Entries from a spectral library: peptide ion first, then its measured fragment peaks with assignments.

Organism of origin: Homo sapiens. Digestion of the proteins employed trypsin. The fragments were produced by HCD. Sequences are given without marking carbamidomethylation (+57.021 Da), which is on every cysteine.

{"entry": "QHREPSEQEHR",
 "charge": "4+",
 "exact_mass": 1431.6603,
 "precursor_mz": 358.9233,
 "mz": [101.0715,102.0555,110.0717,112.0874,156.5928,175.1192,189.1061,203.1036,210.4455,212.1088,221.1035,249.0985,253.1354,253.6274,267.1327,267.6247,276.1378,276.6299,294.1674,294.8071,312.1778,316.1506,332.1455,341.1572,341.4047,341.6552,345.6592,345.9081,349.9168,350.1627,350.4140,350.9100,354.4201,354.6696,355.1665,383.8511,389.8550,393.1803,401.1858,405.1997,409.6988,414.6912,415.1823,423.2103,423.6961,424.1870,429.8656,432.2097,432.6996,435.5411,441.2207,441.7066,487.7257,497.2229,506.2463,534.2426,552.2516,569.2798,663.2842,698.3227,700.3171,718.3266,785.3551,847.3699],
 "intensity": [13,29,21,9,16,36,8,7,4,8,12,16,8,14,12,17,5,9,5,5,49,8,4,5,8,5,15,18,14,56,25,3,100,86,12,4,9,9,4,13,9,5,8,7,25,5,6,14,11,15,23,18,12,5,4,18,14,14,4,7,4,4,13,5],
 "ion": ["a1","imm E","imm H","imm R-NH3","y2(2+)","y1","","b3-NH3(2+)","","y3-H2O(2+)","","b2-NH3","","","b4-H2O(2+)","b4-NH3(2+)","b4(2+)","y4-NH3(2+)","y2-H2O","y7(3+)","y2","b5-NH3(2+)","","","","","","","","","","","precursor-H2O(4+)","precursor-NH3(4+)","","","y9(3+)","y6(2+)","","b3-NH3","","","","y3-H2O","b7-H2O(2+)","","","","b7(2+)","y10(3+)","y3","y7(2+)","b8-H2O(2+)","y8-H2O(2+)","","b4-NH3","y4-NH3","y4","","y5","","b6-NH3","y6","b7-NH3"]}
Estimated confidence: secure

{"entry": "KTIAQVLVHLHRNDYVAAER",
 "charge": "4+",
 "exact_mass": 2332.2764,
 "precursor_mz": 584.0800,
 "mz": [101.0716,102.0556,110.0718,113.0715,115.0868,120.0812,127.0869,129.0662,129.1025,130.0866,136.0758,141.0661,141.1023,143.1182,147.0767,147.1129,157.0613,157.1337,158.0926,159.0767,169.0975,171.1128,173.1284,175.0719,175.1193,183.1131,185.0919,185.1288,185.1647,186.1236,187.1080,187.1445,197.1289,199.1809,200.1030,200.1393,201.1239,210.0250,213.0871,213.1598,215.1391,227.1028,227.1760,228.1353,229.1184,240.1346,260.1967,571.3453,615.8015,635.3337,672.3425,708.3669,709.3618,740.8713,748.3501,790.4175,790.9089,835.4144,846.9495,896.4731,937.4436,960.5015,996.0310,996.5377],
 "intensity": [16,15,40,5,5,40,5,8,100,20,38,8,6,14,7,25,6,9,6,8,6,7,10,8,33,8,7,7,10,12,7,23,7,13,10,9,15,6,10,7,12,5,6,5,6,5,9,18,11,6,10,10,6,12,9,8,11,6,13,8,5,5,8,12],
 "ion": ["imm Q","imm E","imm H","","","","","","","","imm Y","","","","","","","","y1-NH3","","","","","","y1","","","","","","","","","","","","","","","","","","","","","","","","y10(2+)","","y11(2+)","y6","","y12(2+)","","y13(2+)","","","y14(2+)","y15(2+)","y8","y16(2+)","y17(2+)","y17(2+) isotope"]}
Estimated confidence: probable

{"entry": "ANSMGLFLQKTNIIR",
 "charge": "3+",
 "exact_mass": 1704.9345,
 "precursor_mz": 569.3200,
 "mz": [120.0817,129.1031,136.0766,141.0667,143.0822,143.1189,152.0347,158.0934,169.0616,171.1136,175.1199,186.0884,191.0855,219.0809,228.0997,233.1655,238.0831,239.1510,240.1351,242.1518,251.1039,255.1101,256.0936,258.0923,261.1613,273.1212,273.1607,276.1029,279.0982,288.2050,293.1259,299.1731,302.1555,311.1368,318.1827,361.1910,401.2894,427.7672,428.2608,431.2663,436.2198,453.2474,468.2962,493.3128,515.3333,535.2899,552.3192,566.8480,600.8090,616.3808,623.3906,637.3720,651.9011,654.3757,717.4200,744.4761,752.4074,760.9391,854.5277,855.5146,872.5358,889.4604,985.6190,1132.6903],
 "intensity": [49,17,14,35,16,10,12,9,53,7,45,63,15,12,12,19,12,10,14,10,34,49,24,11,16,20,15,24,11,15,9,9,11,50,38,8,13,15,17,8,12,13,12,15,34,8,11,32,8,97,8,9,55,8,16,98,14,27,9,21,100,8,62,37],
 "ion": ["imm F","","","","","internal-GL-CO","","a2","b2-NH3","internal-GL","y1","b2","internal-SM-CO","internal-SM","","internal-LF-CO","","","","internal-LQ","","b3-H2O","b3-NH3","internal-SMG-H2O","internal-LF","b3","","internal-SMG","","y2","","","internal-MGL","","internal-GLF","","y3","y7-H2O(2+)","y7-NH3(2+)","internal-GLFL","","","","y8(2+)","y4","","","y9(2+)","","y5","y10(2+)","","y11(2+)","","y12(2+)","y6","","y13(2+)","y7-H2O","y7-NH3","y7","","y8","y9"]}
Estimated confidence: secure

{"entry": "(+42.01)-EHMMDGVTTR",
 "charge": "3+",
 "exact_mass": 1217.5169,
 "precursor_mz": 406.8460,
 "mz": [110.0716,129.1024,130.0861,144.0654,147.1128,158.0922,172.0603,175.1192,180.1056,185.0921,189.1111,193.1089,199.1804,203.1030,209.0919,213.0868,226.1189,226.1543,227.1759,259.1390,269.1061,276.1666,284.0089,291.1087,301.1872,309.1185,313.0246,313.1331,322.1934,333.1881,334.6761,339.2395,341.1913,377.2141,382.1364,389.6532,395.2315,400.1465,418.2445,422.1488,423.2329,440.1597,465.9250,466.2582,476.2830,511.2673,515.1740,531.2887,533.3078,539.1753,543.8176,553.1902,570.3034,572.1958,592.3428,596.1963,614.2042,668.2186,671.2662,717.3518,725.2400,743.2469,845.4442,958.5331],
 "intensity": [9,22,2,3,3,4,3,20,3,8,6,4,17,3,3,13,7,5,4,3,9,18,2,13,2,7,6,10,3,6,4,4,2,100,4,5,15,3,4,5,8,9,6,6,4,4,4,4,6,3,5,4,14,21,15,6,4,3,3,17,4,17,3,3],
 "ion": ["imm H","","","a1","","y1-NH3","b1","y1","y3-H2O(2+)","internal-TT-H2O","y3(2+)","","","internal-TT","","","","","","y2-NH3","internal-HM","y2","","b2-H2O","","b2","","","","","","","","y3","","","","internal-HMM","","b3-H2O","","b3","","","y4","","internal-HMMD","","y5","","","b4-H2O","","","","","","b5-H2O","","","b6-H2O","b6","",""]}
Estimated confidence: secure

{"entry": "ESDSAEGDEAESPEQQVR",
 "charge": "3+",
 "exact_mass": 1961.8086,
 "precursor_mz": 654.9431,
 "mz": [102.0554,129.1023,136.0758,137.1164,155.0810,171.0764,175.1190,189.0862,199.0711,201.0869,217.0818,227.1029,245.0770,251.1026,274.1876,279.0972,284.0880,288.1182,302.0978,304.1617,314.0948,338.1808,357.1768,368.2303,373.1357,378.7038,383.1196,396.2269,401.1296,402.2464,414.1985,422.2196,433.2055,454.1567,472.1662,485.2355,490.1765,502.1747,530.3050,541.7352,546.2886,601.2110,619.2169,624.3069,656.8365,659.3467,675.3321,756.3998,773.2467,791.2653,804.3730,843.4323,847.3816,854.3511,902.2961,919.4011,920.2758,921.2998,954.4684,972.4756,973.4966,991.3507,1043.5134,1120.3950],
 "intensity": [26,7,24,8,5,5,17,6,9,19,8,7,9,8,8,17,5,5,8,6,5,7,49,6,8,58,14,6,11,9,18,21,13,14,10,11,6,6,22,11,11,10,8,6,6,19,10,100,5,9,23,58,7,5,7,15,8,5,6,23,11,9,8,5],
 "ion": ["a1","","","","","","y1","a2","b2-H2O","internal-AE","b2","internal-PE","internal-DE","","y2","","internal-EGD-H2O","internal-SAE","internal-EGD","","b3-H2O","","","","internal-AEGD","y6(2+)","","","b4-H2O","y3","","y7(2+)","","","b5-H2O","internal-EQQV","b5","","y4","","","b6-H2O","b6","","","y5","","y6","","b8","","y7","","","b9-H2O","","","","y8-H2O","y8","","b10","y9","b11"]}
Estimated confidence: secure